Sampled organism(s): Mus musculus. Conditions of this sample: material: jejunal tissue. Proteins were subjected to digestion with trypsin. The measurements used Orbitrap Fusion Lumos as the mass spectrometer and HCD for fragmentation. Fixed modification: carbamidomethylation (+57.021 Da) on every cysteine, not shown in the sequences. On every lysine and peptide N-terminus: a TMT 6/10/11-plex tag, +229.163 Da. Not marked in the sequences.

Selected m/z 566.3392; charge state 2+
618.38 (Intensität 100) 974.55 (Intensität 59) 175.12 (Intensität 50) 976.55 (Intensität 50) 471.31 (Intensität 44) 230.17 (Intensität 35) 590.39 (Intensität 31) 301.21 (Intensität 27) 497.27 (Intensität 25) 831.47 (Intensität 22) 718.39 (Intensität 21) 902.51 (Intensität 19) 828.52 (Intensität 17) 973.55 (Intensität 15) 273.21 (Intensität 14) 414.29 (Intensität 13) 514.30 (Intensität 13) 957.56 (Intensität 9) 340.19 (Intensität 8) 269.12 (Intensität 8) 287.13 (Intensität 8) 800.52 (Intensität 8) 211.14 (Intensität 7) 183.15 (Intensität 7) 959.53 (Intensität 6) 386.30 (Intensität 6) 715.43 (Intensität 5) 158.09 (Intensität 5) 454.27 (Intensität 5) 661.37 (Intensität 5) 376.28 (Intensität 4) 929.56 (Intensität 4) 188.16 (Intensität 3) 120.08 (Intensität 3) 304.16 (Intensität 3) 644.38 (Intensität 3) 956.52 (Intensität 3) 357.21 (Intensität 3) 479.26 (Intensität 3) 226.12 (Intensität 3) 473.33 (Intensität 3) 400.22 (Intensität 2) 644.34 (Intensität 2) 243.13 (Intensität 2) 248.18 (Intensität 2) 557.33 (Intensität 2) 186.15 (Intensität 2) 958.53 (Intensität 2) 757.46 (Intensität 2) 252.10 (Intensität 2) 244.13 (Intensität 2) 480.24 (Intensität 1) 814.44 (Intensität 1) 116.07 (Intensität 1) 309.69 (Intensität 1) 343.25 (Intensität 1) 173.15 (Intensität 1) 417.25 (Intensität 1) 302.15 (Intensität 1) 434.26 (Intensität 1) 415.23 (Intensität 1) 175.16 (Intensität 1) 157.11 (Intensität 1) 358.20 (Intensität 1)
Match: ALGFPLER
How sure: 0.99
Chemical formula: C50[13C]4H87N12[15N]O13; Precursor mass error: -1.1 ppm; Matched intensity: 71%; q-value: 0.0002
Ions assigned:
120.08 imm. F
157.11 y1-H2O
158.09 y1-NH3
175.12 y1
183.15 PL-CO internal
211.14 PL internal
230.17 whole tag
243.13 LE internal
273.21 a1
287.13 y2-NH3
301.21 b1
302.15 GFP internal
304.16 y2
340.19 PLE internal
386.30 a2
400.22 y3-NH3
414.29 b2
415.23 LGFP internal
417.25 y3
471.31 b3
497.27 y4-NH3
514.30 y4
557.33 prec-H2O++
590.39 a4
618.38 b4
644.34 y5-NH3
661.37 y5
715.43 b5
718.39 y6
800.52 a6
814.44 y7-NH3
828.52 b6
831.47 y7
929.56 a7
957.56 b7